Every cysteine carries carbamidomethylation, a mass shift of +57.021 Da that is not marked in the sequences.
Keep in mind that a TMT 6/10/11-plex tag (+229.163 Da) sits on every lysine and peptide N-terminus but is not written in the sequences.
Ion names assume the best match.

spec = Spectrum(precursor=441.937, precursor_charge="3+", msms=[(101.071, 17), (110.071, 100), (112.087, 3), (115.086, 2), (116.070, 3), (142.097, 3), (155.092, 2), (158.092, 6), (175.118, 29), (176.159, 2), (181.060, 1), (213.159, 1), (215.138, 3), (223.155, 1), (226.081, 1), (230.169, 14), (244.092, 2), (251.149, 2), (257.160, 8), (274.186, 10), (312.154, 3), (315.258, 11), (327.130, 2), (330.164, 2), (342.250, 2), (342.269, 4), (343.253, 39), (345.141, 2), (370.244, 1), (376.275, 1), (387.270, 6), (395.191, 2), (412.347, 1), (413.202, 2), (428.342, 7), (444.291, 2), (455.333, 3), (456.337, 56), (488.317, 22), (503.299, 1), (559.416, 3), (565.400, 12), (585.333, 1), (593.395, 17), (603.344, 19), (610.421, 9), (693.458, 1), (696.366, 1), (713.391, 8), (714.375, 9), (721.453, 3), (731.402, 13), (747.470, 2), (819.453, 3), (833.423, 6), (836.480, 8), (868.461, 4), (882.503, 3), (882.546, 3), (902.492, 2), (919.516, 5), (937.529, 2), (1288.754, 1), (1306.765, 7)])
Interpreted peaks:
imm. Q: 101.07
imm. H: 110.07
imm. R-NH3: 112.09
y1-NH3: 158.09
y1: 175.12
int. IV: 213.16
int. TI: 215.14
int. LH-CO: 223.16
whole tag: 230.17
int. QD: 244.09
int. LH: 251.15
y2-NH3: 257.16
y2: 274.19
int. DTI-H2O: 312.15
a1: 315.26
int. QDT-H2O: 327.13
int. DTI: 330.16
b1: 343.25
int. QDT: 345.14
y3-NH3: 370.24
y3: 387.27
a2: 428.34
b2: 456.34
y4: 488.32
a3: 565.40
y5-H2O: 585.33
b3: 593.40
y5: 603.34
a4: 693.46
y6-H2O: 713.39
y6-NH3: 714.38
b4: 721.45
y6: 731.40
b5-NH3: 819.45
b5: 836.48
y7: 868.46
b6-H2O: 919.52
b6: 937.53
Suggested sequence: ILHQDTIVR (high, 99%)
Mods: only the fixed ones
Formula: C56[13C]4H103N16[15N]O16
Matched intensity: 87%
Bonds covered: 8 of 8
Source protein: Complement component C3 (NvC3-1, B9X080)
Protein positions: 502-510
Organism: Nematostella vectensis
Observed mass: 1322.789 Da

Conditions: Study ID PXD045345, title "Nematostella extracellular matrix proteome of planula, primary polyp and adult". Species of origin: Nematostella vectensis. Enzyme used for proteolysis: trypsin. Instrument: Q Exactive.